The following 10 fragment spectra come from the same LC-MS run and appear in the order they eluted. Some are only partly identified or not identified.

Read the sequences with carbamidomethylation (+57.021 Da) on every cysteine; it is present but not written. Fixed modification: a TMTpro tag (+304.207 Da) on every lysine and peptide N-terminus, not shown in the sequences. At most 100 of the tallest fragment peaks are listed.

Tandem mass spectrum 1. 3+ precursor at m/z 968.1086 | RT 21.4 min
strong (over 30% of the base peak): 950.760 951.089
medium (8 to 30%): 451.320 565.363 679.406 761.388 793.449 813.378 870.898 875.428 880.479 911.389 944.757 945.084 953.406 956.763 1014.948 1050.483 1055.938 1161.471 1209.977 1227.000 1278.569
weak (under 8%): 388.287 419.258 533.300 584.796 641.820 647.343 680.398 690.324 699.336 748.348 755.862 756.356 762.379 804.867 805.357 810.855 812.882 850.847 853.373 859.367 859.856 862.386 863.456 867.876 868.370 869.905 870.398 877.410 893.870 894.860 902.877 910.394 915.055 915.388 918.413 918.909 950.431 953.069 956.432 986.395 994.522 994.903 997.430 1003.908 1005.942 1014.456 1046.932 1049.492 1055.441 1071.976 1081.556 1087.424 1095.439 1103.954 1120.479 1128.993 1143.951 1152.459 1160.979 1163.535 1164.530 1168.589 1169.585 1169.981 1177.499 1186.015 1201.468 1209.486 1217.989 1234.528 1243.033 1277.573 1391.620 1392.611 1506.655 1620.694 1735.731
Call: NNNNNSSNN(+0.98)NNNNSSNSNNNK, 35%; else NNNNNSSNNN(+0.98)NNNSSNSNNNK, 25%; else NNNNNSSN(+0.98)NNNNNSSNSNNNK, 20%; else NNNNNSSNNNN(+0.98)NNSSNSNNNK, 15%
Positional isomers that this scan does not fully resolve.
Peaks accounted for for the first candidate: 451.320 [y(1)] | 565.363 [y(2)] | 679.406 [y(3)] | 880.479 [y(5)] | 875.428 [b(5)] | 870.898 [y(13)²⁺ 13C] | 793.449 [y(4)] | 761.388 [b(4)] | 1278.569 [b(9)] | 1164.530 [b(8) 13C] | 1081.556 [y(7)] | 870.398 [y(13)²⁺] | 1014.456 [y(16)²⁺] | 1392.611 [b(10)] | 918.909 [y(14)-NH3²⁺] | 1163.535 [b(8)] | 1506.655 [b(11)] | 647.343 [b(3)] | 1049.492 [b(7)] | 994.522 [y(6)] | 1169.585 [y(8) 13C] | 755.862 [y(11)²⁺] | 419.258 [b(1)] | 641.820 [y(9)²⁺] | 918.413 [y(14)-H2O²⁺] | 1005.942 [y(16)-NH3²⁺] | 812.882 [y(12)²⁺] | 1168.589 [y(8)] | 1620.694 [b(12)] | 584.796 [y(8)²⁺] | 533.300 [b(2)] | 690.324 [y(10)-NH3²⁺] | 863.456 [y(5)-NH3]

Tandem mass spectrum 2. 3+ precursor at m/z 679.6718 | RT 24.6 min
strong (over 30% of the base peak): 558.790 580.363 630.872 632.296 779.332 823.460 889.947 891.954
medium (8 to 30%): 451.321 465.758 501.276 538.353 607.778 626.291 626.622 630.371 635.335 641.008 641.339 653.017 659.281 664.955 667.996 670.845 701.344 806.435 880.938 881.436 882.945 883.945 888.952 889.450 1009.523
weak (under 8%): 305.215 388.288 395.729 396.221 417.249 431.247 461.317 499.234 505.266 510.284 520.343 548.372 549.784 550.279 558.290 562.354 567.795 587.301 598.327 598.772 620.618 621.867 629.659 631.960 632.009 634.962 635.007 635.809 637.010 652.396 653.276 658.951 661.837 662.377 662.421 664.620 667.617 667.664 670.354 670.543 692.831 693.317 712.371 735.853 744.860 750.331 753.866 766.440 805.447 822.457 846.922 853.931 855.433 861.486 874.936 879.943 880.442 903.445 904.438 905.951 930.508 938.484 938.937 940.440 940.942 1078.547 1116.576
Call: RQSNAS(+79.97)AN(+0.98)GNNSK, 90%
Peaks accounted for: 558.790 [b(8)-H3PO4²⁺] | 823.460 [y(5)] | 607.778 [b(8)²⁺] | 465.758 [b(6)-H3PO4²⁺] | 538.353 [y(2)] | 451.321 [y(1)] | 701.344 [b(11)-H3PO4²⁺] | 501.276 [b(7)-H3PO4²⁺] | 1009.523 [y(7)] | 806.435 [y(5)-NH3] | 652.396 [y(3)] | 938.484 [y(6)] | 744.860 [b(12)-H3PO4²⁺] | 750.331 [b(11)²⁺] | 431.247 [b(5)²⁺] | 395.729 [b(4)²⁺] | 587.301 [b(9)-H3PO4²⁺] | 1116.576 [b(8)-H3PO4] | 805.447 [y(5)-H2O] | 766.440 [y(4)] | 693.317 [b(10)²⁺] | 861.486 [b(5)] | 930.508 [b(6)-H3PO4] | 305.215 [intact tag] | 461.317 [b(1)] | 505.266 [y(7)²⁺] | 598.772 [b(8)-H2O²⁺] | 520.343 [y(2)-H2O] | 1078.547 [y(8)-H3PO4]

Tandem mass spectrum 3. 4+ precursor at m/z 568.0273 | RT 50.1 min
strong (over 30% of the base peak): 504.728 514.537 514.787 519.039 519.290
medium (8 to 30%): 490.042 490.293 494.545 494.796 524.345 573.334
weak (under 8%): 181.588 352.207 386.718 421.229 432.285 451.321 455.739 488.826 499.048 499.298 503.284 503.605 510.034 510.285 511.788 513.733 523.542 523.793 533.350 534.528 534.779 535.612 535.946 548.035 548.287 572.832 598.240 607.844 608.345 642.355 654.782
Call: KGS(+79.97)IAS(+79.97)SS(+79.97)HDK, 50%; else KGS(+79.97)IASS(+79.97)S(+79.97)HDK, 30%; else KGS(+79.97)IAS(+79.97)S(+79.97)SHDK, 5%
Positional isomers that this scan does not fully resolve.
Peaks accounted for for the first candidate: 573.334 [b(5)²⁺] | 524.345 [b(5)-H3PO4²⁺] | 488.826 [b(4)-H3PO4²⁺] | 451.321 [y(1)] | 598.240 [y(7)²⁺] | 432.285 [b(3)-H3PO4²⁺] | 513.733 [y(6)-H3PO4²⁺] | 386.718 [y(4)-H3PO4²⁺] | 352.207 [y(3)²⁺] | 608.345 [b(6)-H3PO4²⁺ 13C] | 607.844 [b(6)-H3PO4²⁺] | 654.782 [y(8)²⁺]

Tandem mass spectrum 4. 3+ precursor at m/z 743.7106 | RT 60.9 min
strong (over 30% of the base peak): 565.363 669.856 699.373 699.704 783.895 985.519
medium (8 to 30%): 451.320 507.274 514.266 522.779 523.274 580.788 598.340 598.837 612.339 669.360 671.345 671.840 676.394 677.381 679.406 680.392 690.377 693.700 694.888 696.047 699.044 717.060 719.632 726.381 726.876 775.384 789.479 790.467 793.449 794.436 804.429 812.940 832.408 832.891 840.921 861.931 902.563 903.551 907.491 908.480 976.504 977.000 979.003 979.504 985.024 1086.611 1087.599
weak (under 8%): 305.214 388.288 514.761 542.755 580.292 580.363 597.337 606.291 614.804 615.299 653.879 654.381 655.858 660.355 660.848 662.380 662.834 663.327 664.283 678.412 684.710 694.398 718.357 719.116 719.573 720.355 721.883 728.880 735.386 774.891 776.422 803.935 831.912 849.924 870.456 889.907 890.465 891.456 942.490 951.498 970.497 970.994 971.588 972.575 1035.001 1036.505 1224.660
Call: SHPTIDNDHNNN(+0.98)NK, 70%; else SHPTIDNDHNN(+0.98)NNK, 10%; else SHPTIDNDHN(+0.98)NNNK, 10%
Positional isomers that this scan does not fully resolve.
Peaks accounted for for the first candidate: 565.363 [y(2)] | 451.320 [y(1)] | 794.436 [y(4)] | 680.392 [y(3)] | 908.480 [y(5)] | 523.274 [y(6)²⁺] | 832.891 [b(12)²⁺] | 580.788 [y(7)²⁺] | 776.422 [y(4)-H2O] | 514.761 [y(6)-NH3²⁺] | 891.456 [y(5)-NH3] | 305.214 [intact tag] | 718.357 [b(10)²⁺] | 662.380 [y(3)-H2O] | 889.907 [b(13)²⁺]

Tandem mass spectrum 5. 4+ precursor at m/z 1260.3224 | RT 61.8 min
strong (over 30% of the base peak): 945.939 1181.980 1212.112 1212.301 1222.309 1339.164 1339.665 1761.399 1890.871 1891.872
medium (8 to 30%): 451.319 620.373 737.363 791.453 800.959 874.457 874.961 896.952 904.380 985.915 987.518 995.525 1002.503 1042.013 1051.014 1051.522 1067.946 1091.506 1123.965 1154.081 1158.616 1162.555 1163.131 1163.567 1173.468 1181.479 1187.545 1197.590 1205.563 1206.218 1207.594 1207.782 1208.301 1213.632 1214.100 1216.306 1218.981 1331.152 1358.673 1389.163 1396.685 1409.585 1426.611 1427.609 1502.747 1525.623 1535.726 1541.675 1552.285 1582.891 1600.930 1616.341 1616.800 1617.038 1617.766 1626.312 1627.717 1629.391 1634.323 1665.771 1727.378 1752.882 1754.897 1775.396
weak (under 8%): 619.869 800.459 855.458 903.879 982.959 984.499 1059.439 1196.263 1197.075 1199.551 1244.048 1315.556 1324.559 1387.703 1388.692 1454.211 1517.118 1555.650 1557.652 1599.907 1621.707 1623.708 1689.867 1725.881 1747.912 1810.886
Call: DSTENNMNTDEHNYYNN(+0.98)GNISSNDLENNIQTNNRNNNK, 85%
Peaks accounted for: 1339.665 [y(21)²⁺ 13C] | 1181.980 [b(17)²⁺ 13C] | 1339.164 [y(21)²⁺] | 1427.609 [b(10) 13C] | 1181.479 [b(17)²⁺] | 1426.611 [b(10)] | 904.380 [b(13)²⁺ 13C] | 874.961 [y(12)²⁺ 13C] | 737.363 [b(4)] | 1123.965 [b(16)²⁺] | 995.525 [y(14)²⁺] | 874.457 [y(12)²⁺] | 451.319 [y(1)] | 1409.585 [b(10)-NH3] | 1396.685 [y(22)²⁺] | 903.879 [b(13)²⁺] | 1555.650 [b(11)] | 1747.912 [y(12)]

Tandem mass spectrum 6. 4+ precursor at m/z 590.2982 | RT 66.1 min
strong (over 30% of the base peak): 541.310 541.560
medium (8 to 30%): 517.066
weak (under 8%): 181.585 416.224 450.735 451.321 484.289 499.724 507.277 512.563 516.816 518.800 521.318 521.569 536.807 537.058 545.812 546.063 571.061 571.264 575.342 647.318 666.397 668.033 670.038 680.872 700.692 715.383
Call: DKDS(+79.97)IIS(+79.97)GRS(+79.97)K, 90%
Peaks accounted for: 484.289 [b(3)²⁺] | 450.735 [y(5)-H3PO4²⁺] | 680.872 [b(6)²⁺] | 416.224 [y(4)²⁺] | 518.800 [b(4)-H3PO4²⁺] | 715.383 [b(7)-H3PO4²⁺] | 647.318 [y(8)-H3PO4²⁺] | 451.321 [y(1)] | 499.724 [y(5)²⁺] | 575.342 [b(5)-H3PO4²⁺] | 507.277 [y(6)-H3PO4²⁺]

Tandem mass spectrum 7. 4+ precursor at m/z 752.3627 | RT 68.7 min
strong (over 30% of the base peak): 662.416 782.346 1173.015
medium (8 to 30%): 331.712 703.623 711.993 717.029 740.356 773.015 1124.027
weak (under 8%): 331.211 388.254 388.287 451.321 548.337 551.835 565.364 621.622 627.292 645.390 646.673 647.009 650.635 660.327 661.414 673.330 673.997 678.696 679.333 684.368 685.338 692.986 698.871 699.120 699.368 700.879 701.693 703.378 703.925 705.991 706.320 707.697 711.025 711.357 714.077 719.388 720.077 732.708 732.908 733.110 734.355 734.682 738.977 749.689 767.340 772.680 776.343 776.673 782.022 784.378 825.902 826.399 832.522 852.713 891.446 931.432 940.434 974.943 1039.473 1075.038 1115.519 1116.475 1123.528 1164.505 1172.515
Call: NHKNS(+79.97)NDS(+79.97)TLS(+79.97)QGLPNK, 80%; else NHKNS(+79.97)NDST(+79.97)LS(+79.97)QGLPNK, 5%
Positional isomers that this scan does not fully resolve.
Peaks accounted for for the first candidate: 662.416 [y(3)] | 782.346 [b(14)³⁺] | 1173.015 [b(14)²⁺] | 331.712 [y(3)²⁺] | 1124.027 [b(14)-H3PO4²⁺] | 565.364 [y(2)] | 451.321 [y(1)] | 940.434 [b(10)²⁺] | 700.879 [b(7)-H3PO4²⁺] | 645.390 [y(3)-NH3] | 832.522 [y(5)] | 1164.505 [b(14)-NH3²⁺] | 784.378 [b(8)-H3PO4²⁺] | 974.943 [b(11)-H3PO4²⁺] | 931.432 [b(10)-H2O²⁺] | 627.292 [b(10)³⁺] | 1116.475 [b(13)²⁺] | 551.835 [b(4)²⁺] | 852.713 [b(16)³⁺] | 891.446 [b(10)-H3PO4²⁺] | 388.254 [y(4)²⁺] | 548.337 [y(2)-NH3]

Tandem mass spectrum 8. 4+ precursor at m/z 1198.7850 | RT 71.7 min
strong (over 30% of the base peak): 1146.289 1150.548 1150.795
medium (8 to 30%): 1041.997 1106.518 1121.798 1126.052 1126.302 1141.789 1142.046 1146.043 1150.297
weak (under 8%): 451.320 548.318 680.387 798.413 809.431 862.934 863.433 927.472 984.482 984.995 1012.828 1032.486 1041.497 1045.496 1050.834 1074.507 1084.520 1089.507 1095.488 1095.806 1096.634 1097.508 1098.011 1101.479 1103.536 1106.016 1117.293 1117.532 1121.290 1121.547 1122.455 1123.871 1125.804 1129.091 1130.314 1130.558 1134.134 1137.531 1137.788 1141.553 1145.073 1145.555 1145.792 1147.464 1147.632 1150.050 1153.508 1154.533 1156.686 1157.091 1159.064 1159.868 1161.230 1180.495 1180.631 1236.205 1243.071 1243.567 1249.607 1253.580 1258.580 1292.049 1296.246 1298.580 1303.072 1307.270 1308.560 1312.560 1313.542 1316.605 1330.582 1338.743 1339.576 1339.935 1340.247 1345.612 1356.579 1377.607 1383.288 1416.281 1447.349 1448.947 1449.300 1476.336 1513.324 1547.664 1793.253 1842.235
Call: EKNDQNEEEQNDEPT(+79.97)NKNS(+79.97)EEES(+79.97)IENDK, 85%
Peaks accounted for: 1146.043 [b(14)-NH3²⁺] | 1041.997 [b(12)²⁺ 13C] | 1106.518 [b(13)²⁺ 13C] | 1106.016 [b(13)²⁺] | 1041.497 [b(12)²⁺] | 451.320 [y(1)] | 548.318 [b(4)²⁺] | 863.433 [b(9)²⁺ 13C] | 1098.011 [b(13)-NH3²⁺ 13C] | 809.431 [y(4)] | 1145.555 [b(14)-H2O²⁺] | 1032.486 [b(12)-H2O²⁺] | 798.413 [b(8)²⁺] | 1249.607 [y(8)-H3PO4] | 1154.533 [b(14)²⁺] | 680.387 [y(3)] | 1330.582 [y(8)-NH3] | 1103.536 [y(13)-H3PO4²⁺] | 1089.507 [y(6)] | 862.934 [b(9)²⁺] | 1095.488 [y(12)²⁺] | 1097.508 [b(13)-NH3²⁺]

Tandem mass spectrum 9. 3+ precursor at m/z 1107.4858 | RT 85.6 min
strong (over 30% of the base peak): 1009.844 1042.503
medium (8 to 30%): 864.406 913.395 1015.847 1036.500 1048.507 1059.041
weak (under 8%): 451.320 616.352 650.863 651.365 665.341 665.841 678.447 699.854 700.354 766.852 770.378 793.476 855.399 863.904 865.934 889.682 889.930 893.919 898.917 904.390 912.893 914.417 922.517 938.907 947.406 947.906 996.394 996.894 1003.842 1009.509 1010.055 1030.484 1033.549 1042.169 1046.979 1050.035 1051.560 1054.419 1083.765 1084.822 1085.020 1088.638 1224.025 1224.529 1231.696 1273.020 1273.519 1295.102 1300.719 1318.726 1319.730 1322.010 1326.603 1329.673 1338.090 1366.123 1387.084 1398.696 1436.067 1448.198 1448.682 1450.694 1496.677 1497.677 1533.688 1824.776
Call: S(+79.97)YKFDS(+79.97)PPHS(+79.97)CDEEDNIK, 95%
Peaks accounted for: 913.395 [y(12)²⁺ 13C] | 864.406 [y(12)-H3PO4²⁺ 13C] | 912.893 [y(12)²⁺] | 863.904 [y(12)-H3PO4²⁺] | 1398.696 [b(6)-H3PO4] | 1329.673 [b(5)] | 678.447 [y(3)] | 1231.696 [b(5)-H3PO4] | 947.906 [y(13)-H3PO4²⁺ 13C] | 996.894 [y(13)²⁺ 13C] | 1051.560 [y(6)] | 616.352 [b(5)-H3PO4²⁺] | 451.320 [y(1)] | 1497.677 [b(6) 13C] | 1273.519 [b(15)-H3PO4²⁺ 13C] | 996.394 [y(13)²⁺] | 947.406 [y(13)-H3PO4²⁺] | 665.841 [b(5)²⁺ 13C] | 1496.677 [b(6)] | 665.341 [b(5)²⁺] | 1273.020 [b(15)-H3PO4²⁺] | 1322.010 [b(15)²⁺] | 1033.549 [y(6)-H2O] | 793.476 [y(4)] | 922.517 [y(5)] | 914.417 [b(9)²⁺] | 700.354 [b(6)-H3PO4²⁺ 13C] | 1824.776 [y(12)] | 699.854 [b(6)-H3PO4²⁺] | 766.852 [y(10)-H3PO4²⁺]

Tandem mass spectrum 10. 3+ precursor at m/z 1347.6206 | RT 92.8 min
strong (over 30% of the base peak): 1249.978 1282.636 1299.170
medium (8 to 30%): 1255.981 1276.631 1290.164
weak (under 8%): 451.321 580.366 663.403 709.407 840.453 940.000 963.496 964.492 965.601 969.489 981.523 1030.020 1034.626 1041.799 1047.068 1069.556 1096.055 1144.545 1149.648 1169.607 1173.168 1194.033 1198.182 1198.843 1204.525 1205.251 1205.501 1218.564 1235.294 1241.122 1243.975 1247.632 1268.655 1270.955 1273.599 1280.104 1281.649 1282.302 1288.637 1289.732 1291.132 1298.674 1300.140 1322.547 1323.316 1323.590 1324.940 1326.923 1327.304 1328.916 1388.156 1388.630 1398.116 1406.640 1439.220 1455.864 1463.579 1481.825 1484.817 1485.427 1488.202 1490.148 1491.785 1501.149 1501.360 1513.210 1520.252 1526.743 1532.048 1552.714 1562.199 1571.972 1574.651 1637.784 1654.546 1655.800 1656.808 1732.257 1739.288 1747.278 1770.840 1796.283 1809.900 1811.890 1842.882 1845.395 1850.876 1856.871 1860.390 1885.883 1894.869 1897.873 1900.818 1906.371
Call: NKNS(+79.97)DKS(+79.97)ET(+79.97)NDEEEVTVEMEEK, 85%
Peaks accounted for: 451.321 [y(1)] | 969.489 [y(5)] | 1247.632 [b(5)] | 1656.808 [y(11) 13C] | 1169.607 [y(7)] | 1655.800 [y(11)] | 840.453 [y(4)] | 1149.648 [b(5)-H3PO4] | 1268.655 [y(8)] | 580.366 [y(2)] | 1034.626 [b(4)-H3PO4] | 965.601 [b(3)] | 1144.545 [b(11)-H3PO4²⁺] | 1637.784 [y(11)-H2O] | 1388.630 [y(17)-H2O²⁺] | 1273.599 [b(13)-H3PO4²⁺] | 1030.020 [b(9)-H3PO4²⁺] | 1526.743 [y(10)] | 1770.840 [y(12)] | 709.407 [y(3)]

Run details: The sample was prepared from Plasmodium falciparum 3D7. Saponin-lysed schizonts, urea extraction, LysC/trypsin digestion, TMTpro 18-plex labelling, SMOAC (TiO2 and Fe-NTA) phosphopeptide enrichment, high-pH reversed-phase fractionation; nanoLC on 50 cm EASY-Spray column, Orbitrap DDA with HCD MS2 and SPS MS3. Sample conditions: strain: 3D7; material: schizonts; treatment: compound 2 for 2 h then washout for 15 min; extract: phosphopeptides (SMOAC TiO2 and Fe-NTA), high pH reversed-phase fraction; tmt mix: PKG-GFP control, pkg T695A and pkg T695E lines (rapamycin treated), 3 biological x 2 technical replicates; fraction: 4. Enzyme: trypsin. Recorded with CID fragmentation (instrument: Orbitrap Eclipse).